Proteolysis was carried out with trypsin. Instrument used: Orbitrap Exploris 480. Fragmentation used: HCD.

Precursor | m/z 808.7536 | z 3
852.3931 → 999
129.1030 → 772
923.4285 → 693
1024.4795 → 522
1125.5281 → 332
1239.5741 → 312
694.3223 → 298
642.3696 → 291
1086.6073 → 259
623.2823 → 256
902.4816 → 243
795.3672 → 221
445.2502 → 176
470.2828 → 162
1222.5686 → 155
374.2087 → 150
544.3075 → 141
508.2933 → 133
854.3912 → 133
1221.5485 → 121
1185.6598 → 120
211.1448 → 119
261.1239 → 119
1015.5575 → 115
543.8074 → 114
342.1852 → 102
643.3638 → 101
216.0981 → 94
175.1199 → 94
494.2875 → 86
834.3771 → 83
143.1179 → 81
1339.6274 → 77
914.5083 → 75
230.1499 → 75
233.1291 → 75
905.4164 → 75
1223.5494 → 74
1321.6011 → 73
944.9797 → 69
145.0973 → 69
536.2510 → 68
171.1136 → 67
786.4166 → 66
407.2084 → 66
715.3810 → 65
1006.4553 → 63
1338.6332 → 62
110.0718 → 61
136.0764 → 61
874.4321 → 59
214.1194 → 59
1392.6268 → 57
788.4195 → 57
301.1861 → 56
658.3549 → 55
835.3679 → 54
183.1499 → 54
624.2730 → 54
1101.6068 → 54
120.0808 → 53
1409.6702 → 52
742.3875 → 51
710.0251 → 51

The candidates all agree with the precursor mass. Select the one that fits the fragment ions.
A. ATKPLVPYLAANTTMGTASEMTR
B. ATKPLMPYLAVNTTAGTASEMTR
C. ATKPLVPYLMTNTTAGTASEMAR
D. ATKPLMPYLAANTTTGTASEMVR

B
Compare the matched b and y ions: 9 for A, 21 for B, 2 for C and 10 for D.

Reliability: 99%
Peaks accounted for:
* 136.0764 = immonium Y
* 143.1179 = int AV-CO
* 145.0973 = a(2)
* 171.1136 = int AV
* 175.1199 = y(1)
* 183.1499 = int PL-CO
* 211.1448 = int PL
* 214.1194 = int VN
* 216.0981 = int NT
* 230.1499 = int TK
* 233.1291 = int PY-CO
* 261.1239 = int PY
* 301.1861 = b(3)
* 342.1852 = int PLM
* 374.2087 = int PYL
* 407.2084 = y(3)
* 470.2828 = int KPLM
* 508.2933 = b(9)^2+
* 536.2510 = y(4)
* 543.8074 = b(10)^2+
* 544.3075 = b(10)^2+ isotope
* 623.2823 = y(5)
* 642.3696 = b(6)
* 658.3549 = int PYLAVN
* 694.3223 = y(6)
* 795.3672 = y(7)
* 834.3771 = y(8)-H2O
* 835.3679 = y(8)-NH3
* 852.3931 = y(8)
* 902.4816 = b(8)
* 905.4164 = y(9)-H2O
* 923.4285 = y(9)
* 1006.4553 = y(10)-H2O
* 1015.5575 = b(9)
* 1024.4795 = y(10)
* 1086.6073 = b(10)
* 1125.5281 = y(11)
* 1185.6598 = b(11)
* 1221.5485 = y(12)-H2O
* 1239.5741 = y(12)
* 1321.6011 = y(13)-NH3
* 1338.6332 = y(13)
* 1339.6274 = y(13) isotope
* 1392.6268 = y(14)-NH3
* 1409.6702 = y(14)